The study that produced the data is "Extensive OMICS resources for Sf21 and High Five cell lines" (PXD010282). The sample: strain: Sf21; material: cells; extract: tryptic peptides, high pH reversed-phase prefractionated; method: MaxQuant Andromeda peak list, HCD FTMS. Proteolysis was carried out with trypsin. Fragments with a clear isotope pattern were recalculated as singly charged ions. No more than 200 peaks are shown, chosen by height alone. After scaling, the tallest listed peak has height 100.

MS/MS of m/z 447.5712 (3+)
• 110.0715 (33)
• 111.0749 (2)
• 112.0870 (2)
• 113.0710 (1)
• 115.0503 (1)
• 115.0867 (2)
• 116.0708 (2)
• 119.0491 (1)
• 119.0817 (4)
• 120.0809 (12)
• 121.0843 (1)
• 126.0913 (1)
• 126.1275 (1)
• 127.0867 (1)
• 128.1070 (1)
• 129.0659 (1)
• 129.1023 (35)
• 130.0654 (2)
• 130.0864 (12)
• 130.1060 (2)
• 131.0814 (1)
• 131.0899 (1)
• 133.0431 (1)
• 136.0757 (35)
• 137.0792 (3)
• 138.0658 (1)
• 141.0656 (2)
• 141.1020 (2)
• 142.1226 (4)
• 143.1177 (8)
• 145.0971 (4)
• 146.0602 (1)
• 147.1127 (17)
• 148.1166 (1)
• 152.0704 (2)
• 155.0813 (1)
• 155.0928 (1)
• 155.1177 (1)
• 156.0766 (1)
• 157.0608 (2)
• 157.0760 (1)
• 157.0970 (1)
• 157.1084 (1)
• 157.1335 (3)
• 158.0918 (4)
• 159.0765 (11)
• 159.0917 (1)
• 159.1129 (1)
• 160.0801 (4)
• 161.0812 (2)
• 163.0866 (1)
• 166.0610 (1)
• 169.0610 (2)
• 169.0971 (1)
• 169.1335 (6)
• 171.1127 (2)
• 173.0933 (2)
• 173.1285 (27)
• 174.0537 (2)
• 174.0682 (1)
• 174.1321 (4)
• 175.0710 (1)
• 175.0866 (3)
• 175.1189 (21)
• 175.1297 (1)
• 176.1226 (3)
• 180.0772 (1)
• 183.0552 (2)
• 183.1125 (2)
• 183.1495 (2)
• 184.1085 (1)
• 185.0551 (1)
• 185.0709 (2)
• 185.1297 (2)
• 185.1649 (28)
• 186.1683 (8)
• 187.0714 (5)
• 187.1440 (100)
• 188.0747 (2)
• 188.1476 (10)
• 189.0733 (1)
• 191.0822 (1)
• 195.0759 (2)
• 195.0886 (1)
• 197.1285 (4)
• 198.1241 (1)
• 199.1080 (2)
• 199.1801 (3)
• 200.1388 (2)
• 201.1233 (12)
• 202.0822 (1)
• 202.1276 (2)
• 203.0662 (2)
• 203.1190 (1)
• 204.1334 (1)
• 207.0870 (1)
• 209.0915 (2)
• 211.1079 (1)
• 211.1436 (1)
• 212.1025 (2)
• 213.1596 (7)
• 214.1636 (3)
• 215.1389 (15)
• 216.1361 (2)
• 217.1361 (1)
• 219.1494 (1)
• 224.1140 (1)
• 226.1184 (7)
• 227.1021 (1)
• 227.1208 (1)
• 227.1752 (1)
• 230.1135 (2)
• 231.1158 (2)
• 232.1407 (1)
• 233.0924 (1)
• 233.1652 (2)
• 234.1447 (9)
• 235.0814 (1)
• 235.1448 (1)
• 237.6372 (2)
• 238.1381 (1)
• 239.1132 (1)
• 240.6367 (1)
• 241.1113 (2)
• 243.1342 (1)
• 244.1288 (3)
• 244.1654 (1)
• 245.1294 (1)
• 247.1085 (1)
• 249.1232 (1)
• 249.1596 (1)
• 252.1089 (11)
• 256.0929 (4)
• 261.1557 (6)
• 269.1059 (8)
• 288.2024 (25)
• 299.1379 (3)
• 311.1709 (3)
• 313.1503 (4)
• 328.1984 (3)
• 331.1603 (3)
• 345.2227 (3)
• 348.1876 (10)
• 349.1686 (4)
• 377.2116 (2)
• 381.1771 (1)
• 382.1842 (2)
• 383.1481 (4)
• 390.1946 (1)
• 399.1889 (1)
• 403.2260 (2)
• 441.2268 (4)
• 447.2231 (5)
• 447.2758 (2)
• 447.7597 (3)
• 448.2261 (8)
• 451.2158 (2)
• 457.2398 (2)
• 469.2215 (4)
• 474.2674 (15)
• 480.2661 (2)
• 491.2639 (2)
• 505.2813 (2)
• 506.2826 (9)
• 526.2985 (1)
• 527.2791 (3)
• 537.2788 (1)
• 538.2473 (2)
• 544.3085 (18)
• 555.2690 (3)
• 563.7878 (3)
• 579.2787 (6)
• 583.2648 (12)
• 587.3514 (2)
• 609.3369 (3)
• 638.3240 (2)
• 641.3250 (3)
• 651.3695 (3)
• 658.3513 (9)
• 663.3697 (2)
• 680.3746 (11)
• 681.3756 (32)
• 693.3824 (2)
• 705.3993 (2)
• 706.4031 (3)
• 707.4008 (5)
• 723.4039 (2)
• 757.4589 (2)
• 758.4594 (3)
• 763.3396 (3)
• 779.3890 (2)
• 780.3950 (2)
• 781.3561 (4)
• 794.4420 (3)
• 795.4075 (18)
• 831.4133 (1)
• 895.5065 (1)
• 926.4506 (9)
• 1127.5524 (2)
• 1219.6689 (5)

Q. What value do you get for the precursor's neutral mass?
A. That works out to 1339.692 Da: (m/z − 1.00728) × 3.

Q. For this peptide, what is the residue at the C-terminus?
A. That is lysine (K).

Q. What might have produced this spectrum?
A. TLSLMHNPVSNK
Match probability: 0.99

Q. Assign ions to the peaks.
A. 147.1127 y1, 261.1557 y2, 131.0814 y2 2+, 348.1876 y3, 544.3085 y5, 658.3513 y6, 795.4075 y7, 926.4506 y8, 563.7878 y10 2+, 215.1389 b2, 129.1023 y1-H2O, 130.0864 y1-NH3, 244.1288 y2-NH3, 331.1603 y3-NH3, 526.2985 y5-H2O, 527.2791 y5-NH3, 641.3250 y6-NH3, 555.2690 y10-NH3 2+, 197.1285 b2-H2O, 779.3890 b7-H2O, 390.1946 b7-H2O 2+, 187.1440 a2, 311.1709 internal-NPV, 383.1481 internal-MHN, 469.2215 internal-SLMH, 110.0715 Imm-H, 111.0749 Imm-H 13C, 130.1060 y1-H2O 13C, 131.0899 y1-NH3 13C, 148.1166 y1 13C, 188.1476 a2 13C

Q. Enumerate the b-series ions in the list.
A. b2.